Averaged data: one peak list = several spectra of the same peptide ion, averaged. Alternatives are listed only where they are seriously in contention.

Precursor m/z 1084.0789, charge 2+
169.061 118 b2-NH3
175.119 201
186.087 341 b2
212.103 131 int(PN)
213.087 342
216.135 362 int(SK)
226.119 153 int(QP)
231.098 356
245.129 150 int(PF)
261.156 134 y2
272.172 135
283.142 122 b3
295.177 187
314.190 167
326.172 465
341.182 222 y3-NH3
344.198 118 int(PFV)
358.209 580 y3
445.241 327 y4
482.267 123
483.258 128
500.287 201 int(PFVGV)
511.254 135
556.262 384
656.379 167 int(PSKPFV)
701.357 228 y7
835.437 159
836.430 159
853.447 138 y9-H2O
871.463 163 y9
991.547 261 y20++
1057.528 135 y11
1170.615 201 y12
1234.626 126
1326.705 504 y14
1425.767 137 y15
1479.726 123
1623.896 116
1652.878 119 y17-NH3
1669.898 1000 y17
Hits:
  GQPSKPFVGVLS[Formyl]AGINAASPNK (confidence 0.99)
Mods: formylation on S12
Formula: C96H155N27O30
Calculated mass: 2166.1433 Da
Share of listed intensity explained: 65%
Organism: Escherichia coli

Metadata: In terms of species, the sample is from Escherichia coli. Ion dissociation was performed by HCD.